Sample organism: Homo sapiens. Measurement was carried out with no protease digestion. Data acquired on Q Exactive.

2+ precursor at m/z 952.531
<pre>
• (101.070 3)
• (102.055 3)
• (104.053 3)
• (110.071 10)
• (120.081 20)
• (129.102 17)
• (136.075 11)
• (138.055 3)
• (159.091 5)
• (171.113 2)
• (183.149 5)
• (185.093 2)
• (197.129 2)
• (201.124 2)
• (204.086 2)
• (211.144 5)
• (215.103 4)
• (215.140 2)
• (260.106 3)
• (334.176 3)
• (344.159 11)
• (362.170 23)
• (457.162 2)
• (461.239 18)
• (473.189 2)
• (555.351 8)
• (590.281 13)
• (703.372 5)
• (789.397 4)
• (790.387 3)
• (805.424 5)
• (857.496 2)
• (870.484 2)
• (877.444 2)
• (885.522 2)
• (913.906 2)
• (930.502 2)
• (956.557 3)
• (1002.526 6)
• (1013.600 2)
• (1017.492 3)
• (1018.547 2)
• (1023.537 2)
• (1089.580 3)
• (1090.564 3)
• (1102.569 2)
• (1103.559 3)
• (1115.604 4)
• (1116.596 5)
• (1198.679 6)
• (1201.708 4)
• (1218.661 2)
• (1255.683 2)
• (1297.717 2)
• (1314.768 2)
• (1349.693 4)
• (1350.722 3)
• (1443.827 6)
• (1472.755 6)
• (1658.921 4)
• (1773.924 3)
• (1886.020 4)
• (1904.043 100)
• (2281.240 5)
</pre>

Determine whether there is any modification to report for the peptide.
Yes, list acetylation on the N-terminus.

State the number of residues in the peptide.
Length: 18 residues.

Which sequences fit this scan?
(+42.01)-ATFVELSTKAKMPIVGLG
Confidence in the match: high

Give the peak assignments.
y6+ (555.351); y9+ +AKM (885.522); y10+ +K (1013.600); y12+ +ST (1201.708); y13+ +L (1314.768); y14+ +E (1443.827); b2+ +(+42.01)-AT (215.103); b3+ +F (362.170); b4+ +V (461.239); b5+ +E (590.281); b6+ +L (703.372); b7+ +S (790.387); b10+ +TKA (1090.564); b11+ +K (1218.661); b12+ +M (1349.693); b15+ +PIV (1658.921); y2-H2O+ (171.113); b3-H2O+ (344.159); b9-NH3+ (1002.526); a3+ (334.176); parent+ (1904.043); immonium E (102.055); immonium M (104.053); immonium F (120.081)

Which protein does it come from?
Aldo-keto reductase family 1 member B10 (AKR1B10, O60218), residues 2 to 19 (not unique: other genes encoding it, 1).

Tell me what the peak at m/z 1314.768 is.
The ion at m/z 1314.768 is y13+, corresponding to the last 13 residues (LSTKAKMPIVGLG), charge 1+.

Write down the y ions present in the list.
y6, y9, y10, y12, y13 and y14.